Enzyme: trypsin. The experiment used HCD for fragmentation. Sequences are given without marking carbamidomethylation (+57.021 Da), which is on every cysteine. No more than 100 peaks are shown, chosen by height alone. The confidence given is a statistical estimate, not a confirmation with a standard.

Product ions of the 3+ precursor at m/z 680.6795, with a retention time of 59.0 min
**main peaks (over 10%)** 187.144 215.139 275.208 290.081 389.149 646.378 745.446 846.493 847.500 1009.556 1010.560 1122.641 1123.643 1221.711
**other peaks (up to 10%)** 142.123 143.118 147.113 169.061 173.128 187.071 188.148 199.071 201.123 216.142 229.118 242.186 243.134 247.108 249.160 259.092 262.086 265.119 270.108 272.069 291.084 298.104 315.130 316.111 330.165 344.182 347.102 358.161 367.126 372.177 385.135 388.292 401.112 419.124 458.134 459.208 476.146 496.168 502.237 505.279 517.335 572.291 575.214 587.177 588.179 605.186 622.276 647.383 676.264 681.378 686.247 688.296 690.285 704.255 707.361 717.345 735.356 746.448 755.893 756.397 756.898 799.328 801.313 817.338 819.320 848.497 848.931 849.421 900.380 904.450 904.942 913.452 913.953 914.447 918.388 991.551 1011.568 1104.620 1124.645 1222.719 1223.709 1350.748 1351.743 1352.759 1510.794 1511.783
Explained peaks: 147.113 -> y_1, 169.061 -> int. EG-H2O, 173.128 -> int. TV-CO, 187.071 -> int. EG, 187.144 -> a_2, 188.148 -> a_2 iso1, 201.123 -> int. TV, 215.139 -> b_2, 216.142 -> b_2 iso1, 229.118 -> int. EV, 242.186 -> int. IK, 243.134 -> int. LE, 247.108 -> int. YT-H2O, 259.092 -> int. EE, 262.086 -> int. EC-CO, 265.119 -> int. YT, 272.069 -> int. EC-H2O, 275.208 -> y_2, 290.081 -> int. EC, 291.084 -> int. EC iso1, 298.104 -> int. EGE-H2O, 316.111 -> int. EGE, 330.165 -> int. TVE, 344.182 -> b_3, 347.102 -> int. GEC, 358.161 -> int. VEE, 372.177 -> int. EEI, 388.292 -> y_3, 389.149 -> int. CEV, 401.112 -> int. ECE-H2O, 419.124 -> int. ECE, 459.208 -> int. TVEE, 476.146 -> int. EGEC, 502.237 -> int. CEVL, 505.279 -> y_8++, 517.335 -> y_4, 646.378 -> y_5, 647.383 -> y_5 iso1, 745.446 -> y_6, 746.448 -> y_6 iso1, 755.893 -> y_12++, 756.397 -> y_12++ iso1, 756.898 -> y_12++ iso2, 801.313 -> b_7-H2O, 819.320 -> b_7, 846.493 -> y_7, 847.500 -> y_7 iso1, 848.497 -> y_7 iso2, 848.931 -> y_14++, 900.380 -> b_8-H2O, 904.450 -> y_15-H2O++, 913.452 -> y_15++, 913.953 -> y_15++ iso1, 914.447 -> y_15++ iso2, 918.388 -> b_8, 991.551 -> y_8-H2O, 1009.556 -> y_8, 1010.560 -> y_8 iso1, 1011.568 -> y_8 iso2, 1104.620 -> y_9-H2O, 1122.641 -> y_9, 1123.643 -> y_9 iso1, 1124.645 -> y_9 iso2, 1221.711 -> y_10, 1222.719 -> y_10 iso1, 1350.748 -> y_11, 1351.743 -> y_11 iso1, 1510.794 -> y_12
Best match: TLEGECEVLYTVEEIKK
Est. probability: 99%
Mods: only the fixed ones; Explained intensity: 84%; Cleavages seen: 14 of 16; Measured neutral mass: 2039.017 Da; Order not shown by the fragments: T1-L2, G4-E5